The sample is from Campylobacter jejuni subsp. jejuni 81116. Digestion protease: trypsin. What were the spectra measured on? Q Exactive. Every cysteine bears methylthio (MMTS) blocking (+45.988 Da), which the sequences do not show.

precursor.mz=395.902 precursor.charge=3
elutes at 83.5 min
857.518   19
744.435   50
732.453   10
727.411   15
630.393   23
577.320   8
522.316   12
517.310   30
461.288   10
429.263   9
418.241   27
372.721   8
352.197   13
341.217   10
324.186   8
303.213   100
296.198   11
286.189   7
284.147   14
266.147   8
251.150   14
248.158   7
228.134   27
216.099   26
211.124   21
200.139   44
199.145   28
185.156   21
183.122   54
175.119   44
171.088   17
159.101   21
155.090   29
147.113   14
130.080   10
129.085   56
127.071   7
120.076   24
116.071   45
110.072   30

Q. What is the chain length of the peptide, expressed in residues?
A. Residue count: 10.

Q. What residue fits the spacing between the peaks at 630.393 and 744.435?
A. Subtraction gives 114.042, which matches the residue mass of asparagine (N) (114.043).

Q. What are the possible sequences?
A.
* TNLLNLVDKR [very strong, 99%]

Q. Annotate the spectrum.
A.
| m/z | ion |
|---|---|
| 175.12 | y1 |
| 303.21 | y2 |
| 418.24 | y3 |
| 517.31 | y4 |
| 630.39 | y5 |
| 744.44 | y6 |
| 372.72 | y6^2 |
| 857.52 | y7 |
| 429.26 | y7^2 |
| 216.10 | b2 |
| 286.19 | y2-NH3 |
| 727.41 | y6-NH3 |
| 341.22 | internal NLL |

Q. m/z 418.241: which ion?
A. mz=418.241; ion=y3; description=the last 3 residues (DKR), charge 1+